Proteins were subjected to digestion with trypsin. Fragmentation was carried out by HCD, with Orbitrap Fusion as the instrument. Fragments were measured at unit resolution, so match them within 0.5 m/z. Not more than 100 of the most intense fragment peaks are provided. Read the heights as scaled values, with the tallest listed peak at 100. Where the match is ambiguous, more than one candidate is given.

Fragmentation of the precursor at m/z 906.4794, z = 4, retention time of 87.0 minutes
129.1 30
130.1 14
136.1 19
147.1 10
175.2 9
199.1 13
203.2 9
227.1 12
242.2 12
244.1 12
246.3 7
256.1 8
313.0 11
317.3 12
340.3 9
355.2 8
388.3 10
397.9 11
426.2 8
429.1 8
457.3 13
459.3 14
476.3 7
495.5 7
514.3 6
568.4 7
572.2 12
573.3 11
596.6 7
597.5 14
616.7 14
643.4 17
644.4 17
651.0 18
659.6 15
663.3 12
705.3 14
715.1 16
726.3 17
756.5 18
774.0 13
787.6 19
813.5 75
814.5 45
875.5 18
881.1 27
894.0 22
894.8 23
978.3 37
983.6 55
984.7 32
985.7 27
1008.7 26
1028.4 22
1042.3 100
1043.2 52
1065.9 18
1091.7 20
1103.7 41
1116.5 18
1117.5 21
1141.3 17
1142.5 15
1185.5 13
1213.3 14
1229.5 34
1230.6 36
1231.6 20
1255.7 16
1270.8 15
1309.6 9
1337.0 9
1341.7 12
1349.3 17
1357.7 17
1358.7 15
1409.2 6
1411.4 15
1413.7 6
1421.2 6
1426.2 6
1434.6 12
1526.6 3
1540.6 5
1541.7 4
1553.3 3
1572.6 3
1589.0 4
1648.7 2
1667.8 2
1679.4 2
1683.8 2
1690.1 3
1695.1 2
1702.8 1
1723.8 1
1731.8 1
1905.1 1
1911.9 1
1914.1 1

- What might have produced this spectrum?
  - MVEDAERDGILKPGDTIIEPTSGNTGIGLALAAAVK [99%]

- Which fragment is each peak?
  129.1 -> y1-H2O | 147.1 -> y1 | 203.2 -> a2 | 246.3 -> y2 | 317.3 -> y3 | 388.3 -> y4 | 457.3 -> b4-H2O | 459.3 -> y5 | 572.2 -> y6 | 643.4 -> y7 | 756.5 -> y8 | 813.5 -> y9 | 814.5 -> y9 M+1 | 881.1 -> b25^3 | 983.6 -> y11 | 984.7 -> y11 M+1 | 1042.3 -> b19^2 | 1116.5 -> b10 | 1141.3 -> b21^2 | 1213.3 -> b23^2 | 1229.5 -> b11 | 1255.7 -> y14 | 1349.3 -> b26^2 | 1357.7 -> b12 | 1358.7 -> b12 M+1 | 1434.6 -> b28^2 | 1526.6 -> b30^2 | 1540.6 -> y17 | 1541.7 -> y17 M+1